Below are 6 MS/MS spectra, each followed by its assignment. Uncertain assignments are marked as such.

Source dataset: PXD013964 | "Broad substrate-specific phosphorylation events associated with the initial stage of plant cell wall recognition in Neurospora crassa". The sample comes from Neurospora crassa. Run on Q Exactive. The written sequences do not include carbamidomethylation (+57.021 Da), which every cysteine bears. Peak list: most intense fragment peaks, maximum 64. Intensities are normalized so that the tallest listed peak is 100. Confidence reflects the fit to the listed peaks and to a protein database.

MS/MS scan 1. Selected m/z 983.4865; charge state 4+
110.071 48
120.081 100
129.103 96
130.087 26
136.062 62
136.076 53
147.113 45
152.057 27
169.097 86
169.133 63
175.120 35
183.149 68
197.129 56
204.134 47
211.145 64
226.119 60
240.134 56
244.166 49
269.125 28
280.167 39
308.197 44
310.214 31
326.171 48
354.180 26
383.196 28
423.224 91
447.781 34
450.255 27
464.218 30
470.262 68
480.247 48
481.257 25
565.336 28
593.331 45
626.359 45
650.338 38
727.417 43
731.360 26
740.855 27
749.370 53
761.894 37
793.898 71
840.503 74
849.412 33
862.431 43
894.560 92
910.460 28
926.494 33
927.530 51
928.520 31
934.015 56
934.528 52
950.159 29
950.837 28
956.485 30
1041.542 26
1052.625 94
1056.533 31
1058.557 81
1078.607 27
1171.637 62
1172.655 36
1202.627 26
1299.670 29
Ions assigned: nothing assigned
Likeliest peptide: not identified

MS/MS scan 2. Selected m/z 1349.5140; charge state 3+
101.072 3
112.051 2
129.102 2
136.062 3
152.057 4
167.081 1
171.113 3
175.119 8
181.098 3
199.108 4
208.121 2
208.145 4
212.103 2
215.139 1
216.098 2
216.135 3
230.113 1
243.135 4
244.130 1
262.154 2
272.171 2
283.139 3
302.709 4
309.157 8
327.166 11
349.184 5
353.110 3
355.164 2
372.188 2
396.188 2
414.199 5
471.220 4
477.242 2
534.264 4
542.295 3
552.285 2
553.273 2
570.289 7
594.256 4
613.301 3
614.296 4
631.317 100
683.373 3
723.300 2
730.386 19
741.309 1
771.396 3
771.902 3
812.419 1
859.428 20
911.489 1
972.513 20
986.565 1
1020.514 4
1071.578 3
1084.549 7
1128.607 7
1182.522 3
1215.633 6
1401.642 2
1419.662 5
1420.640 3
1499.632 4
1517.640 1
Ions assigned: nothing assigned
Likeliest peptide: no peptide assigned

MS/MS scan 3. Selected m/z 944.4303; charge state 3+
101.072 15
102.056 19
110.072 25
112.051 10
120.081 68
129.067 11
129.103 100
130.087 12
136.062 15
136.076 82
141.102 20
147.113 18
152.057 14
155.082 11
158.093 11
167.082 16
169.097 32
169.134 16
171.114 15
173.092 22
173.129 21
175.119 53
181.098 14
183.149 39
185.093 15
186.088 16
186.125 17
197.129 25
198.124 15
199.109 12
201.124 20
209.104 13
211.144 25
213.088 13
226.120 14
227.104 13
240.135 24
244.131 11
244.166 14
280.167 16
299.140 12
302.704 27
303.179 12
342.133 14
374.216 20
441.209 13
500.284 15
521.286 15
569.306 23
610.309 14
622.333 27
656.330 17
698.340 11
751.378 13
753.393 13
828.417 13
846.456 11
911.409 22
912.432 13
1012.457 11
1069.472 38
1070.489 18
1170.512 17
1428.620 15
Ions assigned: 175.12 is y1 +R, 303.18 is y2 +Q, 374.22 is y3 +A, 521.29 is y4 +F, 622.33 is y5 +T, 751.38 is y6 +E, 911.41 is y7 +C, 1012.46 is y8 +T, 1069.47 is y9 +G, 1428.62 is y13, 158.09 is y1-NH3, 198.12 is b2-H3PO4, 441.21 is b5-H3PO4, 569.31 is b6-H3PO4, 101.07 is Q immonium, 102.06 is E immonium, 120.08 is F immonium, 136.08 is Y immonium, 1070.49 is y9 13C
Likeliest peptide: KS(ph)GEGKPISIYYGSNTGTCETFAQR
Est. probability: 0.85
Other candidates: KSGEGKPIS(ph)IYYGSNTGTCETFAQR (0.05)
These differ only in where the modification sits.
Theoretical neutral mass: 2830.2633 Da; Bond coverage: 10 of 24; Stretches of unproven order: K1-Y12, G13-T16

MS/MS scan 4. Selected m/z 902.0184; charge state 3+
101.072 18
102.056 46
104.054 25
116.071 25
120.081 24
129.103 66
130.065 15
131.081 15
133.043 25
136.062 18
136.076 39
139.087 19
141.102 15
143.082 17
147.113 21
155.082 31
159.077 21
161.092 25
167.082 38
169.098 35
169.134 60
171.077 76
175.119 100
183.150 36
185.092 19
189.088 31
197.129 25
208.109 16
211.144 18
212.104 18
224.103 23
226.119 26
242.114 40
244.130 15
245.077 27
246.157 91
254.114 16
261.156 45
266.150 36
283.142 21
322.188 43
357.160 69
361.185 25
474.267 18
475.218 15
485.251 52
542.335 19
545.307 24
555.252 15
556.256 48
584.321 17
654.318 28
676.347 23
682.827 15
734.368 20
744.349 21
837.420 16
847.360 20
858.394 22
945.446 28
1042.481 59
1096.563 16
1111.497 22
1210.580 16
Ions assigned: nothing assigned
Likeliest peptide: not identified

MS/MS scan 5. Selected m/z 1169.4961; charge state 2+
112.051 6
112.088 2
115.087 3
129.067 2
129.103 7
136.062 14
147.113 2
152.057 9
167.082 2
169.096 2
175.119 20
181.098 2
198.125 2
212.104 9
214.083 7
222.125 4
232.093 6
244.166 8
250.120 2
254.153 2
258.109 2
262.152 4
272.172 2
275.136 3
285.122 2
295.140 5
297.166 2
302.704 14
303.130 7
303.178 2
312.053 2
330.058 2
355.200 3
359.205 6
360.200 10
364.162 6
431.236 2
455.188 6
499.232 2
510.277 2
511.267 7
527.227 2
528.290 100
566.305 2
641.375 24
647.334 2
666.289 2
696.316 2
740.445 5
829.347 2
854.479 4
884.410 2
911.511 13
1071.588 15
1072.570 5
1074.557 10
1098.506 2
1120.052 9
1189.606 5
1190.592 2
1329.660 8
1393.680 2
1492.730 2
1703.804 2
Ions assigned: 175.12 is y1 +R, 303.18 is y2 +Q, 360.20 is y3 +G, 431.24 is y4 +A, 528.29 is y5 +P, 641.38 is y6 +L, 740.45 is y7 +V, 854.48 is y8 +N, 911.51 is y9 +G, 1189.61 is y11 +DY, 884.41 is y16^2, 232.09 is b3 +SSG, 303.13 is b4 +A, 511.27 is y5-NH3, 1329.66 is y13-CH4SO, 1492.73 is y14-CH4SO, 1703.80 is y16-CH4SO, 214.08 is b3-H2O, 285.12 is b4-H2O, 275.14 is a4, 129.07 is int GA, 169.10 is int PA, 212.10 is int PN, 112.09 is R-NH3 immonium, 1190.59 is y11 13C
Likeliest peptide: SSGAST(ph)PNYGM(ox)DYGNVLPAGQR
Est. probability: 0.80
Other candidates: SSGAS(ph)TPNYGM(ox)DYGNVLPAGQR (0.20)
These differ only in where the modification sits.

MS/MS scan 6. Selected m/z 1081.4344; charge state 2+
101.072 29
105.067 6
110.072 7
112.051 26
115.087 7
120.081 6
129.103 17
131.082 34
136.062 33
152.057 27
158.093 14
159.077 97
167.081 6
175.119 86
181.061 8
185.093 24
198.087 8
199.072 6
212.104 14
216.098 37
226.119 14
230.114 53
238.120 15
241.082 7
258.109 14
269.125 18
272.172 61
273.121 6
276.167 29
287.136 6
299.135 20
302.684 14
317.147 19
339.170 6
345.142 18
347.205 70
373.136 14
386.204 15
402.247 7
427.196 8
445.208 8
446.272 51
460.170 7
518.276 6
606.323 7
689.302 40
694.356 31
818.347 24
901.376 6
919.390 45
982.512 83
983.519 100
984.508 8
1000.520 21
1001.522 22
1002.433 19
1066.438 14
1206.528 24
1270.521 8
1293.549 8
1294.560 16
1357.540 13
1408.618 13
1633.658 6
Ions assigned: nothing assigned
Likeliest peptide: unassigned